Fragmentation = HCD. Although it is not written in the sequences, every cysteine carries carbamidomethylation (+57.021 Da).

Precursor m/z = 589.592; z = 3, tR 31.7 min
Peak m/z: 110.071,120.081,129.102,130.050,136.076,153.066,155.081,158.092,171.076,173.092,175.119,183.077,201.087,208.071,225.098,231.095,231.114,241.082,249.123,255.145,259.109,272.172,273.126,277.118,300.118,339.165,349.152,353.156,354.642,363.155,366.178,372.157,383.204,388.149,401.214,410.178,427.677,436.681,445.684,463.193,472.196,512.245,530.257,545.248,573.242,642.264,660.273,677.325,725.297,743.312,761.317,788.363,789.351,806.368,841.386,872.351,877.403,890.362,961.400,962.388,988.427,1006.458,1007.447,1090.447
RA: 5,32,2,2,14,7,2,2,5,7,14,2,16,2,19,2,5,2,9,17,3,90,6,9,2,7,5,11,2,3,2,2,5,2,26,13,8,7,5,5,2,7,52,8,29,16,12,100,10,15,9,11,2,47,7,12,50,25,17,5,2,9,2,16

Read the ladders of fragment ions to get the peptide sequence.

For the precursor at m/z 589.592 in charge state 3+, the neutral mass is 1765.754 Da.

Reading the y ions from the C-terminus, with water plus a proton (19.018) as the start:
y1 175.119: +156.101 = R
y2 272.172: +97.053 = P
y3 401.214: +129.042 = E
y4 530.257: +129.043 = E
y5 677.325: +147.068 = F
y6 806.368: +129.043 = E
y7 877.403: +71.035 = A
Final y -> MH+: 889.36 = a stretch that the mass alone does not identify

b ladder, starting at 1.007 for a proton, read from the N-terminus:
b2 225.098: +224.091 = perhaps H + S (order unknown)
b3 353.156: +128.058 = Q
b4 410.178: +57.022 = G
b5 573.242: +163.064 = Y
b6 660.273: +87.031 = S
b7 761.317: +101.044 = T
b8 890.362: +129.045 = E
b9 961.400: +71.038 = A
b10 1090.447: +129.047 = E

The steps fix [224.091 Da]QGYSTEAEFEEPR, where a mass stands for residues that they leave open.

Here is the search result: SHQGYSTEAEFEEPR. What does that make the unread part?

The gap of 224.091 is SH, calculated 224.091.
Its calculated mass is 1765.754 Da, and the precursor gives 1765.754.

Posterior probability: 0.99
Peak assignments: Imm-H (110.071), Imm-F (120.081), Imm-Y (136.076), y1-NH3 (158.092), internal EA-CO (173.092), y1 (175.119), internal EA-H2O (183.077), internal EA (201.087), b2 (225.098), internal EF-CO (249.123), y2-NH3 (255.145), internal EF-H2O (259.109), y2 (272.172), internal EF (277.118), y5 2+ (339.165), internal QGY (349.152), b3 (353.156), b7-H2O 2+ (372.157), y3-H2O (383.204), y3 (401.214), b4 (410.178), b8-H2O 2+ (436.681), b8 2+ (445.684), b9-H2O 2+ (472.196), y4-H2O (512.245), y4 (530.257), y9-H2O 2+ (545.248), b5 (573.242), b6-H2O (642.264), b6 (660.273), y5 (677.325), b7-H2O (743.312), b7 (761.317), y6-H2O (788.363), y6 (806.368), b8-H2O (872.351), y7 (877.403), b8 (890.362), b9 (961.400), y8-H2O (988.427), b10 (1090.447)